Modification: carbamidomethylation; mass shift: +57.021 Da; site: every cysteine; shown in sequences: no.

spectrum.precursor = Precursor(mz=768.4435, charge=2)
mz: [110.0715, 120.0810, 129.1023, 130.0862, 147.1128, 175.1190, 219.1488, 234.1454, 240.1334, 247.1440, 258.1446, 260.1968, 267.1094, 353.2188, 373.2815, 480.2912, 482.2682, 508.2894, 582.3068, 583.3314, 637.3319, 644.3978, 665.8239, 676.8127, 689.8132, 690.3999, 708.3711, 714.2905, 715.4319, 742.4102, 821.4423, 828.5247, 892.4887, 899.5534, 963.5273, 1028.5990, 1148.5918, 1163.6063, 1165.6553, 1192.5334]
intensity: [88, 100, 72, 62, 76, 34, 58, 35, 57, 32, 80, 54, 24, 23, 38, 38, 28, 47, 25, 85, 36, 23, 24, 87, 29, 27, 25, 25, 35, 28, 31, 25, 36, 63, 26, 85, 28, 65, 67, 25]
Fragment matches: imm H (110.0715), a2+ (129.1023), y1-NH3+ (130.0862), y1+ (147.1128), b3-H2O+ (240.1334), b3+ (258.1446), y2+ (260.1968), HE internal (267.1094), b4-H2O+ (353.2188), y3+ (373.2815), a5+ (480.2912), b10++ (482.2682), b5+ (508.2894), b12++ (582.3068), y11++ (583.3314), b6+ (637.3319), y6+ (644.3978), y13++ (690.3999), b7+ (708.3711), y7+ (715.4319), b8+ (821.4423), y8+ (828.5247), b9+ (892.4887), y9+ (899.5534), b10+ (963.5273), y10+ (1028.5990), b12+ (1163.6063), y11+ (1165.6553)
Candidate: GVTLHEALAAAELLK
Match probability: 99%
Modified residues: none
Formula: C69H118N18O21
Monoisotopic mass: 1534.8719 Da
Error: +0.4 ppm
Bond coverage: 12 of 14
Residues the ladder does not order: G1-V2, A11-E12

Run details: The sample analysed here came from Homo sapiens. Experimental condition: material: peripheral blood mononuclear cell nuclear extract; treatment: none (nuclear proteome); extract: nuclear extract, FASP digest; method: label-free, SAX fractionation; fraction: SAX pH 5. Fragmentation was done with HCD.